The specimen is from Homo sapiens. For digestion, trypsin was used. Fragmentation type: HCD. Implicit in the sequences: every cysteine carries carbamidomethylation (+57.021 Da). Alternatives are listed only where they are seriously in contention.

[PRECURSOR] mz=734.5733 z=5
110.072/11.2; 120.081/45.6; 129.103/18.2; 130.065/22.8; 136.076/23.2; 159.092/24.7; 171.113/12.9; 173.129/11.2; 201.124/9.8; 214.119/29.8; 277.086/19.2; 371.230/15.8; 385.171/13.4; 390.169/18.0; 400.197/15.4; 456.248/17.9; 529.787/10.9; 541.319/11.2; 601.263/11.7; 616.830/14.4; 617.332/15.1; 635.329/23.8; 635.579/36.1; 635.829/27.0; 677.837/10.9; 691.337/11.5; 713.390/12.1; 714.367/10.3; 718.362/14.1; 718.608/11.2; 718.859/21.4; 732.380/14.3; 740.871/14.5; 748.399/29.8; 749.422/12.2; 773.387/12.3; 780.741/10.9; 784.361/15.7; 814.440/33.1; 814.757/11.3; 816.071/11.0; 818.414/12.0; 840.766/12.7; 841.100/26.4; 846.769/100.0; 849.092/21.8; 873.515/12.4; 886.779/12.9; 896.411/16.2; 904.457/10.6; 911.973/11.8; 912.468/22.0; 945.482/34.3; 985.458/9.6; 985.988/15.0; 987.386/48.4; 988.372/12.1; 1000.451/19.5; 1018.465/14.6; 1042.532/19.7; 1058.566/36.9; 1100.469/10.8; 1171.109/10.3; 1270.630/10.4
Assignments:
713.390	y6
814.440	y7 +T
945.482	y8 +M
1058.566	y9 +I
529.787	y9 2+
780.741	y20 3+
846.769	y22 3+ +PT
214.119	b2 +VN
400.197	b3 +W
784.361	b7
1018.465	b9 +FS
129.103	y1-H2O
130.065	y2-NH3 2+
1000.451	b9-H2O
371.230	TGVL internal
385.171	PGTE internal
456.248	PTTGV internal
110.072	Imm-H
120.081	Imm-F
136.076	Imm-Y
159.092	Imm-W
Peptide call: VNWPGTEFSLPTTGVLYKEDNYVIMTTAHKEK
Conf.: 0.90
Could also be: none
Error: +1.9 ppm; Matched intensity: 43%; Bond coverage: 10 of 31; Protein match: Endoplasmic reticulum lectin 1 (ERLEC1, Q96DZ1); Residues: 45-76; Precursor neutral mass: 3667.830 Da; Residues whose order the peaks leave open: V1-N2, P4-E7, F8-S9, P11-T12, T13-V23, T27-K32